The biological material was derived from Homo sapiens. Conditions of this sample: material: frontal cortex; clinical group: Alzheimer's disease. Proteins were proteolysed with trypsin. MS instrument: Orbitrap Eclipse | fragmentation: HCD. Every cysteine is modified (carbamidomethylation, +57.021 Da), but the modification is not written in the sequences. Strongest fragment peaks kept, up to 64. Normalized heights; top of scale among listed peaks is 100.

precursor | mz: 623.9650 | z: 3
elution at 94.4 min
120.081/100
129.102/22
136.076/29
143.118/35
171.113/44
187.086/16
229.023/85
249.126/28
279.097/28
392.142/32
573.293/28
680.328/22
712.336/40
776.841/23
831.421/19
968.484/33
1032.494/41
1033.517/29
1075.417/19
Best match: VAFEDYISNATHM(+15.99)LSR, 0.90
Molecular formula: C81H124N22O27S
Monoisotopic mass: 1868.8727 Da
Bonds covered: 5 of 15
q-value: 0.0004
Protein match: Triple functional domain protein (TRIO, O75962)
Residues: 218-233
Species: Homo sapiens
Precursor neutral mass: 1868.873 Da
Order not shown by the fragments: V1-A2, F3-E4, D5-Y6, S8-N9, A10-R16
Fragment annotation: 120.081 (imm. F), 136.076 (imm. Y), 143.118 (a2+), 171.113 (b2+), 279.097 (int. DY), 573.293 (y10++), 712.336 (y12++), 831.421 (y7+), 1032.494 (y9+)